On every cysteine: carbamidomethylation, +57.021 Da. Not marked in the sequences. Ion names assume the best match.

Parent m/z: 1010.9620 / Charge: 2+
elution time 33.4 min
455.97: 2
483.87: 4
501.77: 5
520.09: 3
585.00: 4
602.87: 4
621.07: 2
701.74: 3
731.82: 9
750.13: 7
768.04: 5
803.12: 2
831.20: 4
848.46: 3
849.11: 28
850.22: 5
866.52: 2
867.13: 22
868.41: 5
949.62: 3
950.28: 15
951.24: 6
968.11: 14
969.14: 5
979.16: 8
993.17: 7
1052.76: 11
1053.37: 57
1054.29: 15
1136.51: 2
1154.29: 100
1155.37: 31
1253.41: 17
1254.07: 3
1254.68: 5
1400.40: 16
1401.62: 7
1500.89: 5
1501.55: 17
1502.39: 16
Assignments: 1053.37: y8, 1154.29: y9, 1253.41: y10, 1400.40: y11, 1501.55: y12, 520.09: b5, 621.07: b6, 768.04: b7, 867.13: b8, 968.11: b9, 602.87: b6-H2O, 750.13: b7-H2O, 849.11: b8-H2O, 950.28: b9-H2O, 850.22: b8-H2O M+1, 951.24: b9-H2O M+1, 969.14: b9 M+1, 1054.29: y8 M+1, 1155.37: y9 M+1, 1502.39: y12 M+1
Best hit: EGM[Oxidation]SVTFVTPNEM[Oxidation]DYLR
How sure: very likely, 90%
Theoretical neutral mass: 2019.8918 Da | Cleavages seen: 5 of 16 | Protein: DEAD-box ATP-dependent RNA helicase CshA (cshA, A0A2T5IF61) | Neutral mass: 2019.909 Da

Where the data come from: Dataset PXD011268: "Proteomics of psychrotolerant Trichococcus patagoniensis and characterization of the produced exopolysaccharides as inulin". Material from Trichococcus patagoniensis was analysed. Protease: trypsin. The peptide ions were fragmented by CID; the mass spectrometer was LTQ Orbitrap. Fragment masses are of low resolution, good to about 0.5 m/z.